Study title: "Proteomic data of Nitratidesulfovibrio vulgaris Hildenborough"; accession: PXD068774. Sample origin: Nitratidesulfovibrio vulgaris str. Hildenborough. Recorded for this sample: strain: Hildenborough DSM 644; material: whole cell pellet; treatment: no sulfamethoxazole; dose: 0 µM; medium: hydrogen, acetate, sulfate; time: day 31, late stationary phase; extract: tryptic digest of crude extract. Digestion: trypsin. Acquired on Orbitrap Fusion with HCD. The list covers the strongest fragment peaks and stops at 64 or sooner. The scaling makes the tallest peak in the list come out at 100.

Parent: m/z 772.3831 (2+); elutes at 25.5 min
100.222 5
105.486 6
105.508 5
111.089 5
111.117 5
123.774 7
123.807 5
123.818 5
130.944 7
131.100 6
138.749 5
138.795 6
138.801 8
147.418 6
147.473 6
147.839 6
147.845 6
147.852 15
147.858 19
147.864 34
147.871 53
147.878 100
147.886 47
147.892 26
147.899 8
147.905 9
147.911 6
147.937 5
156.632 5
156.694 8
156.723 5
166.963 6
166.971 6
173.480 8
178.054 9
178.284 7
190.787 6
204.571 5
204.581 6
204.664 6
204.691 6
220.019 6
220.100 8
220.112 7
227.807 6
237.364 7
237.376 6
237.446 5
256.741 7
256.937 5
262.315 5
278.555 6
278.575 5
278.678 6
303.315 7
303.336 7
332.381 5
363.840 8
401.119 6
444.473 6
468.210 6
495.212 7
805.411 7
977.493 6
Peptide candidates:
- (pyro)-QQVEVTAGKAEDTGK (prob. 60%)
Measured neutral mass: 1542.752 Da
Peak labels:
805.411: y8
977.493: y10
468.210: b4